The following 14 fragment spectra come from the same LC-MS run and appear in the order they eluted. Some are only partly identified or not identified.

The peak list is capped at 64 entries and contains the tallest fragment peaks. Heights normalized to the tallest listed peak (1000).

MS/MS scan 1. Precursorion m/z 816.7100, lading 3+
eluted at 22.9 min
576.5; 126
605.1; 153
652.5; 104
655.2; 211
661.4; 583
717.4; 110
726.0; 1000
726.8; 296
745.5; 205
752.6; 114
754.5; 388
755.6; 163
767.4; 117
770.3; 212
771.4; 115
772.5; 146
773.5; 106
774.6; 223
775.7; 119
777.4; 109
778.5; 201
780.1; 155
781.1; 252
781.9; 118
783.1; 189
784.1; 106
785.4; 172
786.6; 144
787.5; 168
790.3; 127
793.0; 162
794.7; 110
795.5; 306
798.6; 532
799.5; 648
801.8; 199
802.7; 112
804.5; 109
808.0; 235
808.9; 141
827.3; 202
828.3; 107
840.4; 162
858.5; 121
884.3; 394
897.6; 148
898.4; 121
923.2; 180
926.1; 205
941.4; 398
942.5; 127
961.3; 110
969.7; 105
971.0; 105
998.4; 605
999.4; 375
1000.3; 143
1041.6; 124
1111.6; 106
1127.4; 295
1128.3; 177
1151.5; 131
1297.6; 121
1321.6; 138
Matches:
1. NPRPPSSQSAEGLEGGGGN(deam)GSANVHA (95%)
Annotation: 655.2 (y7), 770.3 (y8), 827.3 (y9), 884.3 (y10), 941.4 (y11), 998.4 (y12), 1127.4 (y13), 1297.6 (y15), 793.0 (y18 2+), 1151.5 (b11), 1321.6 (b13), 661.4 (b13 2+), 726.0 (b14 2+), 754.5 (b15 2+), 783.1 (b16 2+), 897.6 (b19 2+), 926.1 (b20 2+), 1111.6 (b24 2+), 745.5 (b15-H2O 2+), 771.4 (y8 isotope), 828.3 (y9 isotope), 942.5 (y11 isotope), 999.4 (y12 isotope), 1128.3 (y13 isotope)

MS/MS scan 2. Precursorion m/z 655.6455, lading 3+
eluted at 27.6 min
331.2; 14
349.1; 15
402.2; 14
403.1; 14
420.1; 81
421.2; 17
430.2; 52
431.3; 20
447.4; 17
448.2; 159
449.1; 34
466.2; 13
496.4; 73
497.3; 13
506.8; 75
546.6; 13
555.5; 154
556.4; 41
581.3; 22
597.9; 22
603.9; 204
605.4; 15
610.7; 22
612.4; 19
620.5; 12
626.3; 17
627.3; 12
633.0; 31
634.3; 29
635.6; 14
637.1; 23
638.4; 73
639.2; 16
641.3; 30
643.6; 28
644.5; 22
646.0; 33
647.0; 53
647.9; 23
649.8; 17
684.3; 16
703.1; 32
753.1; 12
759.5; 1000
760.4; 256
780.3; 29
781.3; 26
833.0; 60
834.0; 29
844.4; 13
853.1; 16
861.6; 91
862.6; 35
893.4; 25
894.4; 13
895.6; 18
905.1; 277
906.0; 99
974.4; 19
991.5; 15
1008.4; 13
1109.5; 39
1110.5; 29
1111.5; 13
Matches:
1. GVSGFP(ox)GADGIP(ox)GHP(ox)GQGGPR (50%)
2. GVSGFP(ox)GADGIPGHP(ox)GQGGP(ox)R (10%)
3. GVSGFP(ox)GADGIP(ox)GHPGQGGP(ox)R (10%)
4. another sequence or form (30%)
Annotation (first sequence): 581.3 (y12 2+), 703.1 (y15 2+), 759.5 (y16 2+), 833.0 (y17 2+), 555.5 (y17 3+), 861.6 (y18 2+), 905.1 (y19 2+), 603.9 (y19 3+), 448.2 (b5), 641.3 (b14 2+), 430.2 (b5-H2O), 420.1 (a5 or y13-H2O 3+), 449.1 (b5 isotope)

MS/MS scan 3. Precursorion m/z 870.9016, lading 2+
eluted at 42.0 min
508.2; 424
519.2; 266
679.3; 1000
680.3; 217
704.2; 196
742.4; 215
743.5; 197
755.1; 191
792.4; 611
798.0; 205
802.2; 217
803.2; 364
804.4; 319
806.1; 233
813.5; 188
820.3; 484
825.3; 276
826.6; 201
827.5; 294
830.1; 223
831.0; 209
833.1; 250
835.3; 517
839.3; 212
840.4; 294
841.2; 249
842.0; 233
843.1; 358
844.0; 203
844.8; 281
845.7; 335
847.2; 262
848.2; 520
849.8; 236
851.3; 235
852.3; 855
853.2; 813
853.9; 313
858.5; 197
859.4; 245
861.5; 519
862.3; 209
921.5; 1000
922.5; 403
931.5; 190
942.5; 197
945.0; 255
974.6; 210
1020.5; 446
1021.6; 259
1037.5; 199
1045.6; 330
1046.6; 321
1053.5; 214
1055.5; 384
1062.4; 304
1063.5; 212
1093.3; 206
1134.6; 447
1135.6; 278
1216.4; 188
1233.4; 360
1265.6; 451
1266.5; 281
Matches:
1. MTN(deam)GAMNVEIGNPTYK (95%)
Annotation: 508.2 (y4), 679.3 (y6), 792.4 (y7), 921.5 (y8), 1020.5 (y9), 1134.6 (y10), 1265.6 (y11), 820.3 (b8), 1062.4 (b10), 1233.4 (b12), 704.2 (b7-NH3), 802.2 (b8-H2O), 1216.4 (b12-NH3), 680.3 (y6 isotope), 922.5 (y8 isotope), 1021.6 (y9 isotope), 1063.5 (b10 isotope), 1135.6 (y10 isotope), 1266.5 (y11 isotope)

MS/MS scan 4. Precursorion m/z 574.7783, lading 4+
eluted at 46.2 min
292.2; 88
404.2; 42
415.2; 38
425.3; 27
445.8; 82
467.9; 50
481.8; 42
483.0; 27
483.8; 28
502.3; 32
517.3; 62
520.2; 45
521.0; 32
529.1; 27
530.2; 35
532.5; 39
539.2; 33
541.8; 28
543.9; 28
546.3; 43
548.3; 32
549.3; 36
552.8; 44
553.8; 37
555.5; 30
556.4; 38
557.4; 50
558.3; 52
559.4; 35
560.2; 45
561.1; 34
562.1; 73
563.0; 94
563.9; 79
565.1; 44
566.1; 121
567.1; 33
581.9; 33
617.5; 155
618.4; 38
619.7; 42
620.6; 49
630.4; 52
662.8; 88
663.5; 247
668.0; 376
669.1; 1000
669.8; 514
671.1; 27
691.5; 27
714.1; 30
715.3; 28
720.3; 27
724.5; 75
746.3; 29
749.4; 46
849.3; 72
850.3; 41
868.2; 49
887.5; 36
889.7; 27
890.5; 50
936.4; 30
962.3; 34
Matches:
1. YKPESDELTAEKITEFCHR (99%)
Annotation: 415.2 (y3), 562.1 (y4), 617.5 (y10 2+), 668.0 (y11 2+), 445.8 (y11 3+), 669.1 (y17 3+), 292.2 (b2), 720.3 (b6), 849.3 (b7), 962.3 (b8), 850.3 (b7 isotope)

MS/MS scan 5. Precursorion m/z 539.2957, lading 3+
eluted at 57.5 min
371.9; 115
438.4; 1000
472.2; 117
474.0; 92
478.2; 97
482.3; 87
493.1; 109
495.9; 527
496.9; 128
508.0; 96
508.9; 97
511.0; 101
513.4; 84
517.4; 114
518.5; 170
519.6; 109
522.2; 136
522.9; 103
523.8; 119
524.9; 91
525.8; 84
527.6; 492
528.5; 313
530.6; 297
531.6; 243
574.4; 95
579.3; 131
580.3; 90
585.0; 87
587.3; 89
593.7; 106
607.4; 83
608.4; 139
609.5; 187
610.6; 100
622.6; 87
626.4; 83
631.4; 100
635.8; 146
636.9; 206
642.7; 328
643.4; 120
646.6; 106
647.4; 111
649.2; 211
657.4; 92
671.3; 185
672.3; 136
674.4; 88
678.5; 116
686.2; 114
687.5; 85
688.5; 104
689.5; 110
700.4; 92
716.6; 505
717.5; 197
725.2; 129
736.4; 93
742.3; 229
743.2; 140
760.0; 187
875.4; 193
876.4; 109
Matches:
1. AITIAGVPQSVTECVK (85%)
2. another sequence or form (15%)
Annotation: 478.2 (y4), 579.3 (y5), 678.5 (y6), 495.9 (y9 2+), 609.5 (y12 2+), 716.6 (y14 2+), 626.4 (b7), 438.4 (y8-H2O 2+)

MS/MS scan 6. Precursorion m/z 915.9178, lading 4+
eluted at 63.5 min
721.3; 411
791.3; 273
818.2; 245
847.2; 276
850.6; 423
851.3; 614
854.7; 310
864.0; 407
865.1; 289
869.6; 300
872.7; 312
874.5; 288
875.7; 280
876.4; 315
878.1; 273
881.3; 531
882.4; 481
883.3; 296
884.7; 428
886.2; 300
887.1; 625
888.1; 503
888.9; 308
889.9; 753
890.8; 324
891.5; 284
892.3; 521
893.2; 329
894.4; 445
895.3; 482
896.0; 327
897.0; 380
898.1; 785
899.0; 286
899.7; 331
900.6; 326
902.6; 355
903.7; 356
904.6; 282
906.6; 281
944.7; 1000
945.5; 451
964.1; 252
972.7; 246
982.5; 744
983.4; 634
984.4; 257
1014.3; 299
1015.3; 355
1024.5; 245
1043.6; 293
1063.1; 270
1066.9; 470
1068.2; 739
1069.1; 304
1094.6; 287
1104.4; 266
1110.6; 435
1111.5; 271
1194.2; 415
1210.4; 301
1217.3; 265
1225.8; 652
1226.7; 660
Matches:
1. C(cam)WSSDTYNPVPGVMHGVPSSNNYQGGFGTTLMAK as its M+1 isotope (90%)
Annotation: 721.3 (y7), 982.5 (y10), 1110.6 (y11), 887.1 (y17 2+), 1225.8 (y24 2+), 1014.3 (b8), 1210.4 (b10), 944.7 (b17 2+), 1194.2 (b22 2+)

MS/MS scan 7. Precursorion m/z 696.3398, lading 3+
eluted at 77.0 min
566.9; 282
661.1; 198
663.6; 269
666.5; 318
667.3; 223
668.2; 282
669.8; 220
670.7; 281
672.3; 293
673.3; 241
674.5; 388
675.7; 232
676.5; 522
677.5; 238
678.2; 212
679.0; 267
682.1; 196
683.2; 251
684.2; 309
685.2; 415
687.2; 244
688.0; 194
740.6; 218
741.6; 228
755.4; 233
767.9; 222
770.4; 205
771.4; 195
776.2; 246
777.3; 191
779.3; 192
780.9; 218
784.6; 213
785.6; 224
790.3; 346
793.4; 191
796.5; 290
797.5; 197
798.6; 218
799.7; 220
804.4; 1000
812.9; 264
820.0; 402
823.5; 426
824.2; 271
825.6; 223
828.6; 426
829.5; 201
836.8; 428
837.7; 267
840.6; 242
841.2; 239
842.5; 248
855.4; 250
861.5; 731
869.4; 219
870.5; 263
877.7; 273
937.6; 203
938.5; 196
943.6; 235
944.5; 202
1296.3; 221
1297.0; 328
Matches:
1. KWVYPSEQMFWNAMLR as its M+1 isotope (55%)
2. another sequence or form (45%)
Annotation: 937.6 (y7), 663.6 (y10 2+), 836.8 (y13 2+), 674.5 (b5), 790.3 (y6 or b12-H2O 2+)

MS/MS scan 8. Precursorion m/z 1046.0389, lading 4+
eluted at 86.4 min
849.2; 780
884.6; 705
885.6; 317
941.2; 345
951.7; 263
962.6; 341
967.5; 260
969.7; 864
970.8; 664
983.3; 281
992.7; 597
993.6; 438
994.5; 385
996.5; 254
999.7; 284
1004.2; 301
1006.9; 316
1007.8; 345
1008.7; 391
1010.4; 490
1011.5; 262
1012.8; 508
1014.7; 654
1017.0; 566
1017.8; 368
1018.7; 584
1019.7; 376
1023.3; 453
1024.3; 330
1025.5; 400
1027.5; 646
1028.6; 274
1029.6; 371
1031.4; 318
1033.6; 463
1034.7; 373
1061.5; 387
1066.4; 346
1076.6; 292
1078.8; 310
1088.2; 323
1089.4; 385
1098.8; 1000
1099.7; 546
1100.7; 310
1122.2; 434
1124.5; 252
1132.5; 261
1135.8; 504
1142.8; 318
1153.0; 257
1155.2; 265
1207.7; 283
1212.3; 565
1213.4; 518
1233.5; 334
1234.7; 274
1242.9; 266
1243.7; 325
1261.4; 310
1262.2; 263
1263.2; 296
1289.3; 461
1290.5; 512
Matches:
1. VAADTFTALKNPNAMLVNLEEGLAPTYQDVLYQAKQDK as its M+1 isotope (85%)
2. another sequence or form (15%)
Annotation: 1207.7 (y10), 1098.8 (y19 2+), 1155.2 (y20 2+), 1212.3 (y21 2+), 1018.7 (b10), 1132.5 (b11), 1122.2 (b21 2+), 1242.9 (b24 2+), 1019.7 (b10 isotope)

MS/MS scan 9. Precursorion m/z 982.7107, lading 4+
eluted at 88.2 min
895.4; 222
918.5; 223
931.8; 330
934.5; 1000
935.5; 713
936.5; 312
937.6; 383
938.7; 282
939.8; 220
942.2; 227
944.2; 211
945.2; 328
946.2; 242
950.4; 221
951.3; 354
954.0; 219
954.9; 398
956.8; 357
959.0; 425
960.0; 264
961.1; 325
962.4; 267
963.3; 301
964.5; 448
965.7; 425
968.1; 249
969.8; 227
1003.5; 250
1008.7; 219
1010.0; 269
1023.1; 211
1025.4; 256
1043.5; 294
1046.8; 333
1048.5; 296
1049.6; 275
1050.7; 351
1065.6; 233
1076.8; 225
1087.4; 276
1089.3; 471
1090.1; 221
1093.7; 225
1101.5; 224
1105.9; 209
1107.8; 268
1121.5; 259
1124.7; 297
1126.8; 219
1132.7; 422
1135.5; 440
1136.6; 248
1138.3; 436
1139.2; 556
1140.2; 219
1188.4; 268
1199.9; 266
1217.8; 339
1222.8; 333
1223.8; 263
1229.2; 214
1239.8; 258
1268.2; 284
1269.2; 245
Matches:
1. EISSVFPDQFIHLGGDEVEFQC(cam)WASNPNIQGFMK as its M+1 isotope (90%)
Annotation: 934.5 (y8), 1048.5 (y9), 1135.5 (y10), 1003.5 (b9), 1050.7 (b19 2+), 1268.2 (b22 2+), 935.5 (y8 isotope), 1136.6 (y10 isotope)

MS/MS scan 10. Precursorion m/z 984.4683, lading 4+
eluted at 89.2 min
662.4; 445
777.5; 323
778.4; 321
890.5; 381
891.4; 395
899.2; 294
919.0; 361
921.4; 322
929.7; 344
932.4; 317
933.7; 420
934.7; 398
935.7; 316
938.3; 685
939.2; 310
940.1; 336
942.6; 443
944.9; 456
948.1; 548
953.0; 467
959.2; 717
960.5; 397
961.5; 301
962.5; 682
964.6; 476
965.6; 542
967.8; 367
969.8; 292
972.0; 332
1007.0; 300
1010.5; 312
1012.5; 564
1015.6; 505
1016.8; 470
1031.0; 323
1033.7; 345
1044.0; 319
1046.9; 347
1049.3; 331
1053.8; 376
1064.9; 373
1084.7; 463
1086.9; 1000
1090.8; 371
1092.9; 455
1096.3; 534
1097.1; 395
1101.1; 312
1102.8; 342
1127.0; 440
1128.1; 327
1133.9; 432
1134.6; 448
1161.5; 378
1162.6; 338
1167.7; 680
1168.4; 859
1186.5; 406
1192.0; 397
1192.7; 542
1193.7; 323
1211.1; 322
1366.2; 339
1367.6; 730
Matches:
1. KHVWFGESMTDGFPFEYGSEGSDPADVAIQLTFLR as its M+1 isotope (80%)
2. another sequence or form (20%)
Annotation: 777.5 (y6), 890.5 (y7), 1084.7 (y20 2+), 1366.2 (y25 2+)

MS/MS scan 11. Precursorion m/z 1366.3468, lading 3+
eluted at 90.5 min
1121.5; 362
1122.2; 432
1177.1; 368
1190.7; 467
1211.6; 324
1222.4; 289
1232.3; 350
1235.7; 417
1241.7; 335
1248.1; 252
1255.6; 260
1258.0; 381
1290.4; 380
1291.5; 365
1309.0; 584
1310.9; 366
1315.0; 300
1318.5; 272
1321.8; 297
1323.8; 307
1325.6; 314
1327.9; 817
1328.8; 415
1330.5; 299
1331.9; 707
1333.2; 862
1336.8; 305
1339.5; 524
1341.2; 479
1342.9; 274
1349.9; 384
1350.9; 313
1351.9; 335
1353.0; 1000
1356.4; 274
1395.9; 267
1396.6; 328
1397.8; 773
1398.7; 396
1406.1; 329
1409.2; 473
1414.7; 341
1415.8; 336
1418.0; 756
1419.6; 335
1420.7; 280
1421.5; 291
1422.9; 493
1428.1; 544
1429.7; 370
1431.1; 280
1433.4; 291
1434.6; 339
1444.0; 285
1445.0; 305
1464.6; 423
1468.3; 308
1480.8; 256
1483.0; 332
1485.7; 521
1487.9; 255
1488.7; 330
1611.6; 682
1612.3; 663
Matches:
1. ALEAFDLDPAQWGVNVQPYSGSPANLAAYTALLQPHDR as its M+1 isotope (25%)
2. another sequence or form (75%)
Annotation: 1121.5 (y21 2+), 1611.6 (y30 2+), 1414.7 (b13), 1222.4 (b23 2+), 1433.4 (b28-H2O 2+), 1415.8 (b13 isotope)

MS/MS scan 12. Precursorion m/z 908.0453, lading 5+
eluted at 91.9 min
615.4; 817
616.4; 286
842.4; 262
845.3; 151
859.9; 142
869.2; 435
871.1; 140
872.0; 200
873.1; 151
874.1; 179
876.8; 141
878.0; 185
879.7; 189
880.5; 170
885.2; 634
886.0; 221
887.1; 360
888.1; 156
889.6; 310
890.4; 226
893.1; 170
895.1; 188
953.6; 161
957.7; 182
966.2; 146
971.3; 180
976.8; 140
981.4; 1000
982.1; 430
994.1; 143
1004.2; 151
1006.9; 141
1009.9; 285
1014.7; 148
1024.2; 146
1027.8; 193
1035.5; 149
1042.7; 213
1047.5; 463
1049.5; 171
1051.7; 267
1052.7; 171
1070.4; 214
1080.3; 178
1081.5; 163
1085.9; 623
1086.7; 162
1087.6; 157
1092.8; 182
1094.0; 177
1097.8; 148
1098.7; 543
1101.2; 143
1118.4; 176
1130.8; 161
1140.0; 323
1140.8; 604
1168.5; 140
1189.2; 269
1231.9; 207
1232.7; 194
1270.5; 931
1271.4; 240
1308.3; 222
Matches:
1. IGYPDDIISNENKLNNEYLELNYREDEYFENIIQNLK as its M+1 isotope (40%)
2. IGYPDDIISNENKLN(deam)NEYLELNYREDEYFENIIQNLK (5%)
3. IGYPDDIISNEN(deam)KLNNEYLELNYREDEYFENIIQNLK (5%)
4. IGYPDDIISNENKLNN(deam)EYLELNYREDEYFENIIQNLK (5%)
5. another sequence or form (45%)
Annotation (first sequence): 615.4 (y5), 842.4 (y7), 1047.5 (b18 2+), 1140.0 (b28 3+), 1070.4 (b10-H2O), 616.4 (y5 isotope)

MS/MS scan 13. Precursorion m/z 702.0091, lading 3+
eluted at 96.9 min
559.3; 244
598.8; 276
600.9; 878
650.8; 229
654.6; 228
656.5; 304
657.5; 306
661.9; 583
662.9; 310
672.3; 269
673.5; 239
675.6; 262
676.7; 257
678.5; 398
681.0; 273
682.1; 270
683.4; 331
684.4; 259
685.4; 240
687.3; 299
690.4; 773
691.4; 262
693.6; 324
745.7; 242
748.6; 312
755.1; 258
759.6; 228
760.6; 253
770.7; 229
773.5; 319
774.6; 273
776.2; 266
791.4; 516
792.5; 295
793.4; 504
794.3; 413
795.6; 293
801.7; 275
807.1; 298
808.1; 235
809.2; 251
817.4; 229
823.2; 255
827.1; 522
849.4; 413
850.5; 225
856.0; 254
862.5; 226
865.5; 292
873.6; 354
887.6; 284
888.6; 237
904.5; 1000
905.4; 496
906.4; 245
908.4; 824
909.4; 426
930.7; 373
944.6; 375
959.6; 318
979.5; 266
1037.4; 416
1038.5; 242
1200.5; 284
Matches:
1. AKYWELIYEDCMDLIAK (99%)
Annotation: 559.3 (y5), 690.4 (y6), 793.4 (y7), 908.4 (y8), 1037.4 (y9), 1200.5 (y10), 600.9 (y10 2+), 657.5 (y11 2+), 791.4 (b6), 904.5 (b7), 598.8 (b9 2+), 656.5 (b10 2+), 773.5 (b12 2+), 979.5 (b16 2+), 678.5 (b5 or y16 3+), 887.6 (b14 2+ or b7-NH3), 691.4 (y6 isotope), 792.5 (b6 isotope), 905.4 (b7 isotope), 909.4 (y8 isotope), 1038.5 (y9 isotope)

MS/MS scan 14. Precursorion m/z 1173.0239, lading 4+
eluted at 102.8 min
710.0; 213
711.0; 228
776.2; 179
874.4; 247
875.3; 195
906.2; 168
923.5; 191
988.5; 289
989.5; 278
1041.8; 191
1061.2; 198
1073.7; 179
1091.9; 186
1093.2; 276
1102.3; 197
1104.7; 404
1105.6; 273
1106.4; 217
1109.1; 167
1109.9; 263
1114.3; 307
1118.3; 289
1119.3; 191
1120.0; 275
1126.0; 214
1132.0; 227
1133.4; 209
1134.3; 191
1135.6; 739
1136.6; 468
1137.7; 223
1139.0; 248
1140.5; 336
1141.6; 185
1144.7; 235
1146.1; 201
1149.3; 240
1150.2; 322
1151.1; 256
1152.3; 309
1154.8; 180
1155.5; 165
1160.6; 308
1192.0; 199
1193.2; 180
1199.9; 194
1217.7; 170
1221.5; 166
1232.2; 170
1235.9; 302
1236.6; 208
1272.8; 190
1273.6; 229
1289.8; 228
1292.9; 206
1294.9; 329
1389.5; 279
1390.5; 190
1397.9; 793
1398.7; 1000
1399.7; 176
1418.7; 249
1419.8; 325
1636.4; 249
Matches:
1. AWWSNMFSFDNYEGSAPNLYVWNDMNEPSVFNGPEVTMLK as its M+2 isotope (50%)
2. AWWSNMFSFDNYEGSAPNLYVWNDMNEPSVFN(deam)GPEVTMLK as its M+1 isotope (15%)
3. AWWSNMFSFDNYEGSAPNLYVWNDMN(deam)EPSVFNGPEVTMLK as its M+1 isotope (5%)
4. AWWSNMFSFDN(deam)YEGSAPNLYVWNDMNEPSVFNGPEVTMLK as its M+1 isotope (5%)
5. another sequence or form (25%)
Annotation (first sequence): 874.4 (y8), 988.5 (y9), 1135.6 (y10), 1418.7 (y13), 710.0 (y13 2+), 1104.7 (y19 2+), 1235.9 (y21 2+), 1397.9 (y24 2+), 776.2 (b6), 923.5 (b7), 1217.7 (y11-NH3), 1136.6 (y10 isotope)

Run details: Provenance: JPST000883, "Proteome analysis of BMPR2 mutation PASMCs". The sample was sourced from Mus musculus. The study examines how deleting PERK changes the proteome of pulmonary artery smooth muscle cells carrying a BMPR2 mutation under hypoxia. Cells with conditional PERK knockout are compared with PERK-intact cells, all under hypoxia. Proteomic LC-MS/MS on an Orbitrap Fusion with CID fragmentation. The protease here was trypsin. Measurements were performed with Orbitrap Fusion ETD as the instrument. Fragments were measured at unit resolution, so match them within 0.5 m/z.